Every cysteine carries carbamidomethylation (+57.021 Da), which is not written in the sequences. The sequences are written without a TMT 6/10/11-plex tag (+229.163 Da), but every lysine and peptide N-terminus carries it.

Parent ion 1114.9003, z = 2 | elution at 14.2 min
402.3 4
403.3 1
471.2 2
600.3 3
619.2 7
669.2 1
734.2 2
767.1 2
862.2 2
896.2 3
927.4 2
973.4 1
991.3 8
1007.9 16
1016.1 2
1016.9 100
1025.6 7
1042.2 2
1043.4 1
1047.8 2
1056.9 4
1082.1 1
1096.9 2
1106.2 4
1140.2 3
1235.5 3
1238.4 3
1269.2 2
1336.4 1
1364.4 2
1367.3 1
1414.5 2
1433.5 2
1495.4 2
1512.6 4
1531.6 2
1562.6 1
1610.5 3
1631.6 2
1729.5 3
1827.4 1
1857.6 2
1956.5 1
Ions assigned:
402.3	b2
471.2	b3-H3PO4
600.3	b4-H3PO4
619.2	y5
734.2	y6
767.1	b5-H3PO4
862.2	y7
896.2	b6-H3PO4
991.3	y8
1140.2	b8-H3PO4
1235.5	y10
1238.4	b8
1364.4	y11
1367.3	b9
1433.5	y12-H3PO4
1495.4	b10
1512.6	b11-H3PO4
1562.6	y13-H3PO4
1610.5	b11
1729.5	y14-H3PO4
1857.6	b14-H3PO4
1956.5	b15-H3PO4
Peptide call: GDS[+79.9663]ES[+79.9663]EEDEQDSEEVR
Match probability: 0.99
Modifications: phosphorylation on S3 and phosphorylation on S5
Calculated monoisotopic mass: 2227.7882 Da
Intensity explained: 29%
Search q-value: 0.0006
From protein: Splicing factor C9orf78 (C9orf78, Q9NZ63)
Measured neutral mass: 2227.786 Da
Order not shown by the fragments: G1-D2, S3-S5, E7-D8, S12-R16

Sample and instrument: Organism: Homo sapiens. The study examines how short (3 h) amino acid withdrawal remodels the phosphoproteome of cytosolic and nuclear fractions of HEK293T cells. Fractionated samples from fed and starved cells were combined by TMT labelling, enriched for phosphopeptides and split into high-pH fractions. Conditions of this sample: strain: HEK293T; material: cells; extract: phosphopeptide enrichment (Fe-NTA); fraction: 1. Digestion was done with trypsin. Which instrument and fragmentation? Orbitrap Fusion Lumos and CID. Expect fragment mass errors of up to 0.5 m/z.